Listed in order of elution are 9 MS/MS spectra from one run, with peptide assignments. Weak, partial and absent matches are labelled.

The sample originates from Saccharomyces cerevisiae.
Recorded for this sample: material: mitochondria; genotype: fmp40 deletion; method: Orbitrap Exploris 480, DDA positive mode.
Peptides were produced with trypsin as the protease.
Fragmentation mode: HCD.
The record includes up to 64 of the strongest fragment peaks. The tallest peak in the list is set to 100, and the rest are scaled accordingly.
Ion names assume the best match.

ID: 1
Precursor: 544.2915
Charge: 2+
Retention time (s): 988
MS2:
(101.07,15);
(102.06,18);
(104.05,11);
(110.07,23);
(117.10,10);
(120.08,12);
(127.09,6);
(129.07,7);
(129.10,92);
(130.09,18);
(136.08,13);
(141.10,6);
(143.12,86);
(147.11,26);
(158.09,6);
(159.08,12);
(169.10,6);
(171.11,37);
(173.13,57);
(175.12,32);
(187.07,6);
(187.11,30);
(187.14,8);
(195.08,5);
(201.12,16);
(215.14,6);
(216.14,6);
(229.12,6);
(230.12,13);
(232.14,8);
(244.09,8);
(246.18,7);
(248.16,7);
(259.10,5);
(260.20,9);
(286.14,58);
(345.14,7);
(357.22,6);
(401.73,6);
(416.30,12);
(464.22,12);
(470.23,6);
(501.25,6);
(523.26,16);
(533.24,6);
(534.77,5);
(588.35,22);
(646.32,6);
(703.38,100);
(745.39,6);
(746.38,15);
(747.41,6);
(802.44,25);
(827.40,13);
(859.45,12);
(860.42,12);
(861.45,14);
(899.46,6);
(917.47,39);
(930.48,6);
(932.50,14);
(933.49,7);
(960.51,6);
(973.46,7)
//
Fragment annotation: no assignments
First choice: none found

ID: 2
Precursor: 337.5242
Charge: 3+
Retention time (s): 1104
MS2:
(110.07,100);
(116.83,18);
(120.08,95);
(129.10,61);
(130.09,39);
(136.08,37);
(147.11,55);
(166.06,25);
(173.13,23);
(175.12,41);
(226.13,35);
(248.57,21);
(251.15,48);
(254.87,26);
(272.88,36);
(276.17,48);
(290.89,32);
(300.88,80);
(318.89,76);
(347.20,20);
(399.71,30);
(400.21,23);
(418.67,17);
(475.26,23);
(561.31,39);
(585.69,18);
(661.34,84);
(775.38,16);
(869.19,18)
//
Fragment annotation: 110.07 = immonium H | 175.12 = y1 | 276.17 = y2 | 347.20 = y3 | 399.71 = y6^2 | 475.26 = y4 | 661.34 = y5
First choice: VIHWQATR
Conf.: 98%

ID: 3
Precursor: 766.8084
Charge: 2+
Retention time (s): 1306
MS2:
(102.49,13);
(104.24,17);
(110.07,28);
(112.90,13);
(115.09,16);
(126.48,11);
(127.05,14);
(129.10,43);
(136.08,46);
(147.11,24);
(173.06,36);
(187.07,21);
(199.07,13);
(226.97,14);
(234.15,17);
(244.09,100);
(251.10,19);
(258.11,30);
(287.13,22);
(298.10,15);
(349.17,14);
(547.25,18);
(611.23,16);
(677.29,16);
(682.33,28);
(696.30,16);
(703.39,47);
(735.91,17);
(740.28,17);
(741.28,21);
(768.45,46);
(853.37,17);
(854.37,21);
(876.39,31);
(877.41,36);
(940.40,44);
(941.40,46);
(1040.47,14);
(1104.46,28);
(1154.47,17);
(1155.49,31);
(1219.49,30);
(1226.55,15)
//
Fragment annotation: 129.10 = y1-18 | 136.08 = immonium Y | 147.11 = y1 | 173.06 = b2 | 234.15 = y2 | 244.09 = b3 | 258.11 = internal-DAA | 349.17 = y3 | 611.23 = y5 | 740.28 = y6 | 853.37 = y7 | 940.40 = y8 | 941.40 = y8 isotope
First choice: GDAADYSLEM(+15.99)DDSK
Conf.: 99%

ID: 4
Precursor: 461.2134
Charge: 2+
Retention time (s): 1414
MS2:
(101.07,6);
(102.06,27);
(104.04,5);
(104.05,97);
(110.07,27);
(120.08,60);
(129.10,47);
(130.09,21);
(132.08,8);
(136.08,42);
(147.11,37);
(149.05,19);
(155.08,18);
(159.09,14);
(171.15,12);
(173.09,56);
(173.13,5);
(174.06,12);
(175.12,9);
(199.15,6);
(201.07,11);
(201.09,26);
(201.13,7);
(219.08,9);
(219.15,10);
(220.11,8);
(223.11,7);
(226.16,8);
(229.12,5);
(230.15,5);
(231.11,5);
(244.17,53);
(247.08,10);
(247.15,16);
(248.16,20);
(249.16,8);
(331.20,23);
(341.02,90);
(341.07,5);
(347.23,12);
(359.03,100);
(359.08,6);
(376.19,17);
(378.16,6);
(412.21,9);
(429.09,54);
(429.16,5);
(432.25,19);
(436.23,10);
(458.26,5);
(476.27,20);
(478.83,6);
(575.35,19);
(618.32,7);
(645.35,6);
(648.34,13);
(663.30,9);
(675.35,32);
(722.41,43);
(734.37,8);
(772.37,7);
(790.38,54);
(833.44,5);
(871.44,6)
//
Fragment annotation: no assignments
First choice: unassigned

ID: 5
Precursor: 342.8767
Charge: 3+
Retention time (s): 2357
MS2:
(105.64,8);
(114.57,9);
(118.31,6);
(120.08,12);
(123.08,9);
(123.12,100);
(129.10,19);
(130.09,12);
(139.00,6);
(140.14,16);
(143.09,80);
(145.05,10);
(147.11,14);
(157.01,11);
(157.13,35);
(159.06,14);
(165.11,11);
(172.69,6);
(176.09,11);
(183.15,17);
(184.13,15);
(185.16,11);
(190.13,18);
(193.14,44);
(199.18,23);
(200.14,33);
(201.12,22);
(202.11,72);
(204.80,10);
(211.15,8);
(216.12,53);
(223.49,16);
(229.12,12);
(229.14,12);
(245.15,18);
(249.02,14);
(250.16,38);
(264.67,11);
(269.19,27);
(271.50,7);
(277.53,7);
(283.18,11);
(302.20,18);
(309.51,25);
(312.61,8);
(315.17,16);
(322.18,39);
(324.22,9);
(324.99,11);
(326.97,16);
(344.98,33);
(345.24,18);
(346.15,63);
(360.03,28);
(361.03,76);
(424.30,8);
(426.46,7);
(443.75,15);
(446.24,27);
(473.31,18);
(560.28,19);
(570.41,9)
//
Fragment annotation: no assignments
First choice: no peptide assigned

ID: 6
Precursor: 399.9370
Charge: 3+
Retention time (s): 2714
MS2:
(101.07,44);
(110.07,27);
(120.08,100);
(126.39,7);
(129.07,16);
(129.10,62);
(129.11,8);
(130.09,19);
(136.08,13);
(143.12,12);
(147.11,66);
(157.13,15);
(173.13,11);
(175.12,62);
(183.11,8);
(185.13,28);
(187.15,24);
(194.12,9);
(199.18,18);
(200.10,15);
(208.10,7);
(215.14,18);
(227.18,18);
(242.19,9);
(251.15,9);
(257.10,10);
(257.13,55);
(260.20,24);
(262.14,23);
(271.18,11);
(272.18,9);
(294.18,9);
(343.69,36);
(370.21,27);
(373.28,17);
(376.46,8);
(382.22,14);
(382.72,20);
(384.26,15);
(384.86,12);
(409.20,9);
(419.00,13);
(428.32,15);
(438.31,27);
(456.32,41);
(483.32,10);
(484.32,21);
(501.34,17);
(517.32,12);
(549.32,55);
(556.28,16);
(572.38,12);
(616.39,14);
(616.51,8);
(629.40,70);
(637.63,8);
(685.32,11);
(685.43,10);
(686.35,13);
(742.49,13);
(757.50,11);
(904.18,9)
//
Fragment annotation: 101.07 = immonium Q | 129.10 = y1-18 | 130.09 = y1-17 | 147.11 = y1 | 187.15 = y3^2 | 242.19 = b2 | 257.13 = internal-GAQ | 260.20 = y2 | 370.21 = internal-IGAQ | 373.28 = y3 | 428.32 = a4 | 438.31 = b4-18 | 456.32 = b4 | 484.32 = y4-17 | 501.34 = y4 | 572.38 = y5 | 629.40 = y6 | 742.49 = y7
First choice: KIITIGAQLLK
Conf.: 99%

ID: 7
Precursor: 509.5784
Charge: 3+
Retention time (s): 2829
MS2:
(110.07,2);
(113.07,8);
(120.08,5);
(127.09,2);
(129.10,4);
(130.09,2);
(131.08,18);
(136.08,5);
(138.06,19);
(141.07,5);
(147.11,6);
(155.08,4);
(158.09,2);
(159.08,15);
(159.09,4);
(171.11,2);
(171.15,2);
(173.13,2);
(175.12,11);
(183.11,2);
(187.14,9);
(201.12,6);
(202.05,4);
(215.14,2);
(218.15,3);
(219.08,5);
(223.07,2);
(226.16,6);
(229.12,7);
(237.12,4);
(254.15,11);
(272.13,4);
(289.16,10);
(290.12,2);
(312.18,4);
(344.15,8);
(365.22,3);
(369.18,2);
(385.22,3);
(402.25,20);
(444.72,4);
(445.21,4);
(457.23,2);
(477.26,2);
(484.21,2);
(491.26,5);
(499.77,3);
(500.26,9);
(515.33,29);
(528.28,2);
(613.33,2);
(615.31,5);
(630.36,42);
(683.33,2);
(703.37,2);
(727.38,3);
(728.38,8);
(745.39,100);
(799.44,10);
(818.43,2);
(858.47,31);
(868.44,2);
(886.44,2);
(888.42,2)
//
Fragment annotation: no assignments
First choice: no reliable match
Some peaks fit a peptide that may have been co-isolated: GTIDDLLNR (2+, m/z 508.77): 159.08 = b2 | 175.12 = y1 | 289.16 = y2 | 402.25 = y3 | 515.33 = y4 | 630.36 = y5 | 728.38 = b7 | 745.39 = y6 | 858.47 = y7

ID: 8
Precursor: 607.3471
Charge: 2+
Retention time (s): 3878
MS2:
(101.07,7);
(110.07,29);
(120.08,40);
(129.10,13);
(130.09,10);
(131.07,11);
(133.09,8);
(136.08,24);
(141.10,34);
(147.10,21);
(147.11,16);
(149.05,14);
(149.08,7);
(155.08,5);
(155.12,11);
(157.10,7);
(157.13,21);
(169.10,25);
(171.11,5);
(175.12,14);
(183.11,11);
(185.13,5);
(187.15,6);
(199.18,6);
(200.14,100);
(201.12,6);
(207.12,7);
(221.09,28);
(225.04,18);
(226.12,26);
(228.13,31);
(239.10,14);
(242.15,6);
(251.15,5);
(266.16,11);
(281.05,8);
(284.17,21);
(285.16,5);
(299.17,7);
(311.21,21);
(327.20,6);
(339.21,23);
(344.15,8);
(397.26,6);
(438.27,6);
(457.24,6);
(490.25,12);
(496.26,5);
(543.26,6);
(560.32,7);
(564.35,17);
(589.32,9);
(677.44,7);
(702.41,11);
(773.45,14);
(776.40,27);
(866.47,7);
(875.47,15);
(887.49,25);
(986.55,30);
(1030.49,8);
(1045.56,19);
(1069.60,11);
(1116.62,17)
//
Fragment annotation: no assignments
First choice: not identified

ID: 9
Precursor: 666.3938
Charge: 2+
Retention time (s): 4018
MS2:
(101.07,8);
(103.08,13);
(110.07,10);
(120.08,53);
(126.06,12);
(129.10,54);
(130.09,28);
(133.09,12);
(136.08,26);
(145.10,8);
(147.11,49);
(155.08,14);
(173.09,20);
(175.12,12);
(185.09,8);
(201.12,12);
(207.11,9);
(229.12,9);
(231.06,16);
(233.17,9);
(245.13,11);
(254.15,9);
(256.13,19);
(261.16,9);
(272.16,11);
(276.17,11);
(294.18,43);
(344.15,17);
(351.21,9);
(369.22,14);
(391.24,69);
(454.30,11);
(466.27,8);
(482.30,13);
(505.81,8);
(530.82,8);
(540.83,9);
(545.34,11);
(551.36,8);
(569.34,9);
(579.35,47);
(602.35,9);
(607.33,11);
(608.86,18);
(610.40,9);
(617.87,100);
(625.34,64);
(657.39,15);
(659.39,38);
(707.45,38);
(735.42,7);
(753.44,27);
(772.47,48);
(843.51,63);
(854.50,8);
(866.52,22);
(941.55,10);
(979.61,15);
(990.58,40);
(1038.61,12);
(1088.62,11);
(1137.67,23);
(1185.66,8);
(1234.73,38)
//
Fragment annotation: no assignments
First choice: not identified